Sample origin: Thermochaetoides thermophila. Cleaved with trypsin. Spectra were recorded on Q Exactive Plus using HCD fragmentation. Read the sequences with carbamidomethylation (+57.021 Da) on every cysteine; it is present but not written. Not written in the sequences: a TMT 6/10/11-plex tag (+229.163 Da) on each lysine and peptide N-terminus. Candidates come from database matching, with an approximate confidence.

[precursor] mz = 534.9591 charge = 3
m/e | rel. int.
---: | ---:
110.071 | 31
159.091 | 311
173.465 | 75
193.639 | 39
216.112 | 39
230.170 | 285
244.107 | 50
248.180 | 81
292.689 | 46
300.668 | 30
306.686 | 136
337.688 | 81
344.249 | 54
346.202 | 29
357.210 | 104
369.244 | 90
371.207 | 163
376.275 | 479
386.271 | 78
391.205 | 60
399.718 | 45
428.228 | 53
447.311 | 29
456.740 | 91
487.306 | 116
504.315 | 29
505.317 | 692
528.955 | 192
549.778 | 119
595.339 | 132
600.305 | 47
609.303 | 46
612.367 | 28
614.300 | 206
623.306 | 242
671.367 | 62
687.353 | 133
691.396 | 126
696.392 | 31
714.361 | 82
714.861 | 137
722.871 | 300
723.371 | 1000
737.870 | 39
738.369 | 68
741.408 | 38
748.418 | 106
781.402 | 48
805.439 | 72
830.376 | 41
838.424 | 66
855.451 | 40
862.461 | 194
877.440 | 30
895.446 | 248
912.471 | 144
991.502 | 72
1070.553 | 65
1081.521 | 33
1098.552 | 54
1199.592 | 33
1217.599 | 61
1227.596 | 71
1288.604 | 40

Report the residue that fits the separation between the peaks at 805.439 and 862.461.
With a residue mass of 57.021, glycine (G) matches the gap of 57.022.

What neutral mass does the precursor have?
From (m/z − 1.00728) × 3 we get 1601.855 Da.

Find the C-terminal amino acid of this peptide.
K, that is, lysine.

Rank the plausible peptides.
RPEEGGGWEK
Assignment confidence: 99%

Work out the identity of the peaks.
159.09 → immonium W
193.64 → b1^2
216.11 → int. GW-CO
230.17 → whole tag
244.11 → int. GW
306.69 → b3^2
337.69 → y3-NH3^2
346.20 → y3^2
371.21 → b4^2
376.28 → y1
386.27 → b1
391.21 → b5-NH3^2
399.72 → b5^2
428.23 → b6^2
456.74 → b7^2
487.31 → y2-H2O
505.32 → y2
528.96 → parent-H2O^3
549.78 → b8^2
595.34 → b3-NH3
609.30 → y9^2
612.37 → b3
614.30 → b9^2
691.40 → y3
741.41 → b4
748.42 → y4
781.40 → b5-NH3
805.44 → y5
838.42 → b6-NH3
855.45 → b6
862.46 → y6
895.45 → b7-NH3
912.47 → b7
991.50 → y7
1070.55 → a8
1081.52 → b8-NH3
1098.55 → b8
1199.59 → y9-H2O
1217.60 → y9
1227.60 → b9

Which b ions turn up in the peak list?
b1, b3, b4, b5, b6, b7, b8 and b9.

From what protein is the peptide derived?
Serum paraoxonase/arylesterase-like protein (CTHT_0068650, G0SH45, Chaetomium thermophilum), residues 365 to 374.

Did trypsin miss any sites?
The peptide contains none.